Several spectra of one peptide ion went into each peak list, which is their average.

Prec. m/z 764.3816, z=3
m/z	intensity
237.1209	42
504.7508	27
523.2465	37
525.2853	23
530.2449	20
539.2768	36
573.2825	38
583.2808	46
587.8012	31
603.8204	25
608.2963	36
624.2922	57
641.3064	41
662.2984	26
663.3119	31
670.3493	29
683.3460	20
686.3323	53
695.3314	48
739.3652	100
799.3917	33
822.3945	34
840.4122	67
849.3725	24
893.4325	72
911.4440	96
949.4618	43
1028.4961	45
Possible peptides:
1. SAPQAQGVTAPVVDQFATSQAAF - 0.90
Matched intensity: 54% | Backbone bonds with an ion: 8 of 22 | Order not fixed by the main ion series: S1-Q6, G7-V8, P11-F16, S19-A21, A22-F23
Annotated peaks: 237.1209 y2+ +AF | 523.2465 y5+ +SQA | 624.2922 y6+ +T | 695.3314 y7+ +A | 583.2808 b6+ | 739.3652 b8+ +GV | 840.4122 b9+ +T | 911.4440 b10+ +A | 822.3945 b9-H2O+ | 893.4325 b10-H2O+ | 539.2768 internal-PVVDQ

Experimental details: Origin (species): Zea mays. The experiment used CID for fragmentation.